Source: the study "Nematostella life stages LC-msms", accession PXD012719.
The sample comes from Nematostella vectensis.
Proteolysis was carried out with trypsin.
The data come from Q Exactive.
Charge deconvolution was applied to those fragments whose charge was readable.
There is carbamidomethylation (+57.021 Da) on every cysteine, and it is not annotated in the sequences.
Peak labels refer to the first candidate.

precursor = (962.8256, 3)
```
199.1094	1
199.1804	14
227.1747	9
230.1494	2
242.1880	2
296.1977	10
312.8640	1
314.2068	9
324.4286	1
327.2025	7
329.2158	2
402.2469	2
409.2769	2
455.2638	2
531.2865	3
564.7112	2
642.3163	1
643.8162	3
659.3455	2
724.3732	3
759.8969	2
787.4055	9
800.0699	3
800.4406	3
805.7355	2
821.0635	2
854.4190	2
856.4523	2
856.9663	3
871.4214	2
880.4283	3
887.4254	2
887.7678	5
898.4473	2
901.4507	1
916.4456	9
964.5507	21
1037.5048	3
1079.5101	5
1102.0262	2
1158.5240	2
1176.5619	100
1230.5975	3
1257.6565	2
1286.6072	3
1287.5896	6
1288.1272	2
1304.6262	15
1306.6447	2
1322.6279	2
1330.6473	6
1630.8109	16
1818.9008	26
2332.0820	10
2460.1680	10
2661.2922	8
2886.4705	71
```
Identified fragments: 402.2469: y3 +NLR, 531.2865: y4 +E, 659.3455: y5 +Q, 787.4055: y6 +Q, 916.4456: y7 +E, 1079.5101: y8 +Y, 1176.5619: y9 +P, 1304.6262: y10 +Q, 1630.8109: y13 +PTK, 880.4283: y14 2+ +E, 1037.5048: y16 2+ +WQ, 1102.0262: y17 2+ +E, 2332.0820: y18 +E, 2460.1680: y19 +K, 1230.5975: y19 2+, 1330.6473: y21 2+ +SL, 227.1747: b2 +LL, 314.2068: b3 +S, 642.3163: y5-NH3, 1286.6072: y10-H2O, 1287.5896: y10-NH3, 643.8162: y10-H2O 2+, 871.4214: y14-H2O 2+, 296.1977: b3-H2O, 409.2769: b4-H2O, 199.1804: a2, 2886.4705: p, 199.1094: internal PT, 230.1494: internal TK, 242.1880: internal LK, 327.2025: internal PTK, 329.2158: internal SLK, 455.2638: internal PTKQ
Peptide call: LLSLKEEWQEPTKQPYEQQENLR, 99%
Error: -0.3 ppm
Share of listed intensity explained: 77%
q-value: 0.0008
Protein: RRM domain-containing protein (NEMVEDRAFT_v1g113484, A7SCN6)
Position in protein: 106-128
Organism: Nematostella vectensis
Measured neutral mass: 2885.455 Da
Stretches of unproven order: W8-Q9, P11-K13, N21-R23